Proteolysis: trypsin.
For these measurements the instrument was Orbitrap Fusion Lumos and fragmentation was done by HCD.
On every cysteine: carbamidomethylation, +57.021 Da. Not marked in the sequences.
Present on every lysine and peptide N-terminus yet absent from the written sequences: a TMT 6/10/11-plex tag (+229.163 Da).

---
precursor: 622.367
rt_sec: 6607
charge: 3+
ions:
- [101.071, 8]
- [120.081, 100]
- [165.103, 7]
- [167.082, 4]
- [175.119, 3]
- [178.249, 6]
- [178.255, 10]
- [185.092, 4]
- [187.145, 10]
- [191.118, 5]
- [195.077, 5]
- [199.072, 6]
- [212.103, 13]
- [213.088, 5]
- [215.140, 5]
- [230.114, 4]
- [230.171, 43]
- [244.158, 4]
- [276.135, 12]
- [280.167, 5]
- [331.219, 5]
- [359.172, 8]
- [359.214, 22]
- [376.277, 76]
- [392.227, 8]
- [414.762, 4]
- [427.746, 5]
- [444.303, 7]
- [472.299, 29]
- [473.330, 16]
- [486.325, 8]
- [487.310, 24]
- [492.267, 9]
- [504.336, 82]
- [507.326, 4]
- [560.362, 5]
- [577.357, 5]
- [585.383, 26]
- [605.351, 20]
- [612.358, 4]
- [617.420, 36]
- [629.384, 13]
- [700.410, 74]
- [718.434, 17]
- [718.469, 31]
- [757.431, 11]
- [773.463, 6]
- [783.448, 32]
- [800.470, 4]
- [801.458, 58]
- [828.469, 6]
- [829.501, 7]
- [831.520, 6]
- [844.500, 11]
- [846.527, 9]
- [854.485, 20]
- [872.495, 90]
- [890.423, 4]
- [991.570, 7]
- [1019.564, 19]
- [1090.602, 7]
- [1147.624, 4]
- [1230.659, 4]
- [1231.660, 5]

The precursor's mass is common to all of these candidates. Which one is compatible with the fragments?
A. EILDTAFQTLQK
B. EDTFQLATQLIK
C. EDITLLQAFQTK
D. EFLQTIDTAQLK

Best fit: A
Compare the matched b and y ions: 13 for A, 2 for B, 3 for C and 3 for D.

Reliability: firm, 99%
Fragment annotation:
101.071  Imm-Q
120.081  Imm-F
187.145  int TL-CO
212.103  int QT-H2O
215.140  int TL
230.114  int QT
230.171  tag ion
244.158  y2-NH3 2+
276.135  int FQ
331.219  a1
359.214  b1
376.277  y1
414.762  y5-H2O 2+
444.303  a2
472.299  b2
486.325  y2-H2O
487.310  y2-NH3
504.336  y2
585.383  b3
617.420  y3
700.410  b4
718.469  y4
773.463  a5
783.448  b5-H2O
801.458  b5
829.501  y5-NH3
844.500  a6
846.527  y5
854.485  b6-H2O
872.495  b6
991.570  a7
1019.564  b7
1147.624  b8
1230.659  b9-H2O
1231.660  b9-H2O M+1